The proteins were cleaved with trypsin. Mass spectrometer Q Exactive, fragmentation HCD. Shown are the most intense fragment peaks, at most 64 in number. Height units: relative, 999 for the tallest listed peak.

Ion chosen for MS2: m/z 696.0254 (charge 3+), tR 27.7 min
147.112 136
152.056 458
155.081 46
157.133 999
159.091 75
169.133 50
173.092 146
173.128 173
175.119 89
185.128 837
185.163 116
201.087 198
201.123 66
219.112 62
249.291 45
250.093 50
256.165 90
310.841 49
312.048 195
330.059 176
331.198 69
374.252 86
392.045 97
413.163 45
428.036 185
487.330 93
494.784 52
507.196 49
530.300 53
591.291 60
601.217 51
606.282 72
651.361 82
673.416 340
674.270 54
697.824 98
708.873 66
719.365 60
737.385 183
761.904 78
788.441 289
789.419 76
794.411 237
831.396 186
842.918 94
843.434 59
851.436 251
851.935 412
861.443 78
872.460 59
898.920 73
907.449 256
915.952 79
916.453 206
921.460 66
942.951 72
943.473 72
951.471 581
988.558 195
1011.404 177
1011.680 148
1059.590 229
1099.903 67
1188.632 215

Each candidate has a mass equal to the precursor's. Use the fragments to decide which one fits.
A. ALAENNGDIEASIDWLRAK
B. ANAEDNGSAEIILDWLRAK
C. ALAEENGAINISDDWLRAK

ALAENNGDIEASIDWLRAK, candidate A.

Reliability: firm, 99%
Ion assignments: 147.112 -> y1+, 157.133 -> a2+, 159.091 -> immonium W, 173.092 -> internal AE-CO, 185.128 -> b2+, 201.087 -> internal AE, 201.123 -> y2-NH3+, 256.165 -> b3+, 374.252 -> y3+, 487.330 -> y4+, 494.784 -> y8++, 530.300 -> y9++, 651.361 -> y11++, 673.416 -> y5+, 708.873 -> y12++, 737.385 -> y13++, 788.441 -> y6+, 794.411 -> y14++, 842.918 -> y15-NH3++, 851.436 -> y15++, 851.935 -> y15++ isotope, 907.449 -> y16-NH3++, 915.952 -> y16++, 942.951 -> y17-NH3++, 951.471 -> y17++, 988.558 -> y8+, 1059.590 -> y9+, 1188.632 -> y10+